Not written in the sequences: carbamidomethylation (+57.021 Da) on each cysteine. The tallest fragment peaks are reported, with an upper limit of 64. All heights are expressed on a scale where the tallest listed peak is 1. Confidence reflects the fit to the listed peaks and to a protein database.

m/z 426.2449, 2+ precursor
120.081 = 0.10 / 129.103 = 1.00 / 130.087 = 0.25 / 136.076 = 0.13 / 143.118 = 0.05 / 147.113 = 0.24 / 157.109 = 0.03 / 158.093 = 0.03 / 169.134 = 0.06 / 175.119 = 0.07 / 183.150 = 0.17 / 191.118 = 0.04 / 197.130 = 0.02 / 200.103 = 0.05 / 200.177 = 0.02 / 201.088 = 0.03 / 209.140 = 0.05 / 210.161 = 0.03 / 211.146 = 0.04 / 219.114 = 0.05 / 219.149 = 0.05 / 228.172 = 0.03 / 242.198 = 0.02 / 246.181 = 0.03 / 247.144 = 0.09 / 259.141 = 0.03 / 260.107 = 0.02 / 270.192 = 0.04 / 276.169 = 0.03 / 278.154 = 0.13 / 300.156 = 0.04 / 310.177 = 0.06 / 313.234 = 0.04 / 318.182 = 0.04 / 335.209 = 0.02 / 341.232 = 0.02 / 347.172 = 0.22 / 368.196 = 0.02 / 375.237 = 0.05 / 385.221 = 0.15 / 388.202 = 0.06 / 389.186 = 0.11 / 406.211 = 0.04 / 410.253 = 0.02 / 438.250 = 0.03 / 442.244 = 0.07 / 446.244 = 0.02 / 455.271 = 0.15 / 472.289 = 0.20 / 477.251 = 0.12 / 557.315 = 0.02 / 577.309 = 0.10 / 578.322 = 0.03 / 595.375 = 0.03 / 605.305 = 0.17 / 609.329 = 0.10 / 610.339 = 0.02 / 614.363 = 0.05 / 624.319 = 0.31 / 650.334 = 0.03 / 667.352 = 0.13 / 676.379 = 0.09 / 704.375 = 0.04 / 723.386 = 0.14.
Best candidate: KVFAQMK (confidence 0.99)
PTMs: none
Chemical formula: C39H66N10O9S
Intensity explained: 53%
Backbone bonds with an ion: 6 of 6
Measured neutral mass: 850.475 Da
Order not shown by the fragments: none
Peak assignments:
  120.08 immonium F
  129.10 y1-H2O
  130.09 y1-NH3
  147.11 y1
  200.18 a2
  210.16 b2-H2O
  211.15 b2-NH3
  228.17 b2
  278.15 y2
  318.18 internal VFA
  347.17 internal FAQ
  375.24 b3
  388.20 y3-H2O
  389.19 y3-NH3
  406.21 y3
  446.24 internal VFAQ
  477.25 y4
  557.32 b5-NH3
  624.32 y5
  723.39 y6

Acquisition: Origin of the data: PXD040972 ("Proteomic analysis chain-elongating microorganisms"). The sample: organism: Clostridium kluyveri-dominated enrichment culture; material: cell pellet; medium: mineral medium. Cleavage enzyme: trypsin. Mass spectrometer: Q Exactive. Fragmentation method: HCD.